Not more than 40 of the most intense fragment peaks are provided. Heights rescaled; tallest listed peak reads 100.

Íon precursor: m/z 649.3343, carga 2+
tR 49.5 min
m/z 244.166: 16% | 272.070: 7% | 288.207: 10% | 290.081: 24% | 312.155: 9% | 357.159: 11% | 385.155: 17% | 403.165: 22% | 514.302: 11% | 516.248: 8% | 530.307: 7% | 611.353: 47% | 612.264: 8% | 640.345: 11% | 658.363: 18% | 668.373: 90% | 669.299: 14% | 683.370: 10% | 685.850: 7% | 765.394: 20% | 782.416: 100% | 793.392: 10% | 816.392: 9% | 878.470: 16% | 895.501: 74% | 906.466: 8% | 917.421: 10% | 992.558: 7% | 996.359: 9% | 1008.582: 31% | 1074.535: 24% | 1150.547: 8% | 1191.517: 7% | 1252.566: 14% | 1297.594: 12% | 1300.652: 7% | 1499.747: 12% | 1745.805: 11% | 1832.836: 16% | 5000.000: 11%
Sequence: EC(+57.02)ILNGPPELR
Match confidence: near certain, 99%
Mods: carbamidomethylation on C2 | Molecular formula: C55H92N16O18S | Theoretical neutral mass: 1296.6496 Da | Error: +3.4 ppm | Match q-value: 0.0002 | Stretches of unproven order: E1-C2, P8-E9, L10-R11
Peak annotations: b2-H2O 272.070; y2 288.207; b2 290.081; b3-H2O 385.155; b3 403.165; y4 514.302; b4 516.248; y5 611.353; y6 668.373; b6-H2O 669.299; y7-NH3 765.394; y7 782.416; y8-NH3 878.470; y8 895.501; y9 1008.582

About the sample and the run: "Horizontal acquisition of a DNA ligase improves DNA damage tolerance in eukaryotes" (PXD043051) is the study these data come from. The material is from Adineta vaga. Experimental condition: material: whole animal soluble protein extract. The protease here was trypsin. Spectra from timsTOF Pro.